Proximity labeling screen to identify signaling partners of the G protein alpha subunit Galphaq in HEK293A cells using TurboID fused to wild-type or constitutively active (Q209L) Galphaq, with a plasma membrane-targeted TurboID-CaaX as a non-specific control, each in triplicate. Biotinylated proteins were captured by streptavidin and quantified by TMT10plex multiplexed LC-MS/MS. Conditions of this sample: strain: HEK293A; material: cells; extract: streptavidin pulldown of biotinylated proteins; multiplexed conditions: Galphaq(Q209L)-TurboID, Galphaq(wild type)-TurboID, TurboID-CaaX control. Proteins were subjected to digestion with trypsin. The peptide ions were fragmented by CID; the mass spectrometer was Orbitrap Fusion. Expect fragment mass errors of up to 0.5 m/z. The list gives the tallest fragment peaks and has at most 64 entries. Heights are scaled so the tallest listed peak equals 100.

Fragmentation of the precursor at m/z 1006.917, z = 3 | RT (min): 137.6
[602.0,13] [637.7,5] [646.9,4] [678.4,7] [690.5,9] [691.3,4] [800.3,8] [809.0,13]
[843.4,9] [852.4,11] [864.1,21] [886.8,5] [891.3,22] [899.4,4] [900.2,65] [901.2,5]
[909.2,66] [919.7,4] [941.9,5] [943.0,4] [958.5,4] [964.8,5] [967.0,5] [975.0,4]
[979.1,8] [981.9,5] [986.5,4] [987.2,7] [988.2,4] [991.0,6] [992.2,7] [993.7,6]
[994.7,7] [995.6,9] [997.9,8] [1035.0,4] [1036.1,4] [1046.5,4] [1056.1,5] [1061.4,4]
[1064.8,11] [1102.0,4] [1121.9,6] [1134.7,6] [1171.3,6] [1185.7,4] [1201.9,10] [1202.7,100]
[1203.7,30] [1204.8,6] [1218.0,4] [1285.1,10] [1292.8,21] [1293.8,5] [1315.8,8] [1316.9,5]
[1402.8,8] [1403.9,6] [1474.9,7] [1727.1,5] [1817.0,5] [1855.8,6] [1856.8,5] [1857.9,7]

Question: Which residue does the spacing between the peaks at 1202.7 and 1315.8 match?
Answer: Delta = 113.1; match: leucine or isoleucine (L/I) (residue mass 113.1).

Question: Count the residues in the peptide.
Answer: The peptide is 23 residues long.

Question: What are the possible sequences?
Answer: VK[+304.2071]TPSFGISAPQVSIPDVNVNLK[+304.2071]
Confidence in the match: very high, 99%
Other contenders: none found

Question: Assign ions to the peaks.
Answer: 1202.7 y8 | 909.2 b15^2 | 1203.7 y8 iso1 | 864.1 y13^2 | 1292.8 b10 | 809.0 b13^2 | 602.0 y8^2 | 852.4 b14^2 | 1064.8 b18^2 | 1285.1 b22^2 | 843.4 b14-18^2 | 1315.8 y9 | 800.3 b13-18^2 | 1402.8 y10 | 678.4 y3 | 1134.7 b8 | 1403.9 y10 iso1 | 1171.3 b20^2 | 1817.0 b15 | 1727.1 y13 | 1293.8 b10 iso1 | 1316.9 y9 iso1 | 1185.7 y8-17 | 646.9 b10^2

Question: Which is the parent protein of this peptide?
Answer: Neuroblast differentiation-associated protein AHNAK (AHNAK, Q09666), residues 5182 to 5204.

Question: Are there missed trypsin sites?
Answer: Yes: after K2 (1 in all).

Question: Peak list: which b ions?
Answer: b8, b10, b13, b14, b15, b18, b20 and b22.